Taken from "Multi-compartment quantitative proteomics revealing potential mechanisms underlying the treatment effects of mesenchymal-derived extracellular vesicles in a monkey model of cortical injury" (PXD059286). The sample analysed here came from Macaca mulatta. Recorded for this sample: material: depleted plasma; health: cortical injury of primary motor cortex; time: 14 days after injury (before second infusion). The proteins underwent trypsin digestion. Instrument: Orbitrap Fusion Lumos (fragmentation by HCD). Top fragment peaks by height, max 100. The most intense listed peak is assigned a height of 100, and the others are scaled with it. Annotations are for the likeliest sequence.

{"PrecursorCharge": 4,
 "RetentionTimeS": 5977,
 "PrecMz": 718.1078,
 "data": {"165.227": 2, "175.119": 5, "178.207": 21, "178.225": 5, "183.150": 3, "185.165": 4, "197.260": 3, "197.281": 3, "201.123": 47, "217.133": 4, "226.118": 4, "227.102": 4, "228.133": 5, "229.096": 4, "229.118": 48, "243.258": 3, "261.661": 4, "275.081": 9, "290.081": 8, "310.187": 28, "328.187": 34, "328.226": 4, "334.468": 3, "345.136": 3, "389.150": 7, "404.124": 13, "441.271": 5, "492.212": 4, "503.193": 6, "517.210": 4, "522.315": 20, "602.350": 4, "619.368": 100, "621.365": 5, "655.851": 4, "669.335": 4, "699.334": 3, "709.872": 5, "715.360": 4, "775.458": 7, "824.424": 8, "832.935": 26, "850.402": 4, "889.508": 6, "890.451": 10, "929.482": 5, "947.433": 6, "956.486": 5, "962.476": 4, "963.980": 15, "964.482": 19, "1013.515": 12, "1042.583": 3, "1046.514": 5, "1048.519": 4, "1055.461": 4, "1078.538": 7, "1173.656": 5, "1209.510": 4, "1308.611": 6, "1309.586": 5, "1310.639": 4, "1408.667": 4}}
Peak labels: y1 +R = 175.119; y4 +PHL = 522.315; y4 2+ = 261.661; y5 +P = 619.368; y5 2+ = 310.187; y7 +GV = 775.458; y8 +N = 889.508; y11 +GNI = 1173.656; y12 2+ +H = 655.851; y15 2+ +PQE = 832.935; y16 2+ +D = 890.451; y17 2+ +F = 963.980; y18 2+ +V = 1013.515; b2 +DL = 229.118; b3 +V = 328.187; b4 +I = 441.271; y15-NH3 2+ = 824.424; a2 = 201.123; internal PQ = 226.118; internal IN = 228.133; internal NC(cam) = 275.081; internal C(cam)E = 290.081; internal C(cam)EV = 389.150; internal NC(cam)E = 404.124; internal NC(cam)EV = 503.193; internal INC(cam)E = 517.210; y17 2+ M+1 = 964.482
Possible peptides: {"DLVINC(cam)EVFDPQEHGNINGVPPHLR": "99%"}
PTMs: carbamidomethylation on C6; Formula: C125H193N37O39S; Calculated mass: 2868.3977 Da; Precursor error: +1.5 ppm; Share of listed intensity explained: 74%; Backbone bonds with an ion: 14 of 24; Measured neutral mass: 2868.402 Da; Order not shown by the fragments: D1-L2, N5-E7, P11-E13, G15-I17, G19-V20, P22-L24